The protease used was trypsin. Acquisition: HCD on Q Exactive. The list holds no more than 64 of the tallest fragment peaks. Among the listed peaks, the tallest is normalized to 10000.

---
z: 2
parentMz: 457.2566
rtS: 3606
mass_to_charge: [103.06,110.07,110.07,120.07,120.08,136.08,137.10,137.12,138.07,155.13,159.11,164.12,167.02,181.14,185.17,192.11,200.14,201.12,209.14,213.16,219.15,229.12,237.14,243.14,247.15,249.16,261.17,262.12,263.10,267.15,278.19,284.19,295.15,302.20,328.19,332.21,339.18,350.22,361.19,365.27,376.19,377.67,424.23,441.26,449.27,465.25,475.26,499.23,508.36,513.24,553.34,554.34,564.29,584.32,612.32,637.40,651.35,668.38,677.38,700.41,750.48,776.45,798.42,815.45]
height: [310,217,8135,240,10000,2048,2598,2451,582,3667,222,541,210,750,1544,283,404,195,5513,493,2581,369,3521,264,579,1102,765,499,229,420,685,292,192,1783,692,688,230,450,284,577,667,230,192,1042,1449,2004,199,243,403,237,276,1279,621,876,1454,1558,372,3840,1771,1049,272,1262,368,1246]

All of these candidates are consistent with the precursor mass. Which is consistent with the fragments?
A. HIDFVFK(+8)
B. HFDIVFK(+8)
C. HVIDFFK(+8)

Candidate C, HVIDFFK(+8). Per candidate, the matched b and y ions number 5 for A, 5 for B and 10 for C.

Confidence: very high
Matched peaks: y1 = 155.13, y2 = 302.20, y3 = 449.27, y4 = 564.29, y5 = 677.38, y6 = 776.45, b2 = 237.14, b3 = 350.22, b4 = 465.25, b5 = 612.32, y1-H2O = 137.12, y2-H2O = 284.19, b3-H2O = 332.21, a2 = 209.14, a5 = 584.32, int(VI-CO) = 185.17, int(ID-CO) = 201.12, int(VI) = 213.16, int(ID) = 229.12, int(DF) = 263.10, int(FF-CO) = 267.15, int(FF) = 295.15, int(VID) = 328.19, int(IDF) = 376.19, int(VIDF) = 475.26, Imm-H = 110.07, Imm-F = 120.08